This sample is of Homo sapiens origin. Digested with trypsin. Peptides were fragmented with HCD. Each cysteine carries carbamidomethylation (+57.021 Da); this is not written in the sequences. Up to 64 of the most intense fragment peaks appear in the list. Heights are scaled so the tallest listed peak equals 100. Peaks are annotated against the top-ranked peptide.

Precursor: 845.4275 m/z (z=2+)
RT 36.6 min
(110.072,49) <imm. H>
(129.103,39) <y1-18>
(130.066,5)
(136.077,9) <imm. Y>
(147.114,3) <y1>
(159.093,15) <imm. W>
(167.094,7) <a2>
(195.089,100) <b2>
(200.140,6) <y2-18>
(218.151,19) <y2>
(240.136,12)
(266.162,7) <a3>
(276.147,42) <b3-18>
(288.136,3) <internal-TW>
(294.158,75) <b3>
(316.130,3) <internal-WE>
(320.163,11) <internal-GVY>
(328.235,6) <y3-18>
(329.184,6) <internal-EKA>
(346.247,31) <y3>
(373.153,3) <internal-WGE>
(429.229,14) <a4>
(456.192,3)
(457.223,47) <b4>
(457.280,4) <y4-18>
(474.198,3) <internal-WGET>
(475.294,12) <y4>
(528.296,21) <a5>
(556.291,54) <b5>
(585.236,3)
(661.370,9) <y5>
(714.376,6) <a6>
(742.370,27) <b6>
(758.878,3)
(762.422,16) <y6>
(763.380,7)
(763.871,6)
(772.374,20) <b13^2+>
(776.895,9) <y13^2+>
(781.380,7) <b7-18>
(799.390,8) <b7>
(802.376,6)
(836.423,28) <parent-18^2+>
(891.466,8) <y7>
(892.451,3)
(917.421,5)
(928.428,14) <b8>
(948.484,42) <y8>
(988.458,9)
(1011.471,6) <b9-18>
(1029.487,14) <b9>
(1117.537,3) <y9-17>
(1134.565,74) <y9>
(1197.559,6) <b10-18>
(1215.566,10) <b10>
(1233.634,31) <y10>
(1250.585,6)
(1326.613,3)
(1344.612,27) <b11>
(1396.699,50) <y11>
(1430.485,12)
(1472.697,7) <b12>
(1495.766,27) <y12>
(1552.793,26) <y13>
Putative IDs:
* HGVYVWGETWEKAK | 0.99
PTMs: none | Chemical formula: C80H112N20O21 | Calculated mass: 1688.8311 Da | Precursor error: +5.5 ppm | Share of listed intensity explained: 93% | Backbone bonds with an ion: 13 of 13 | Taxon: Homo sapiens | Neutral mass: 1688.840 Da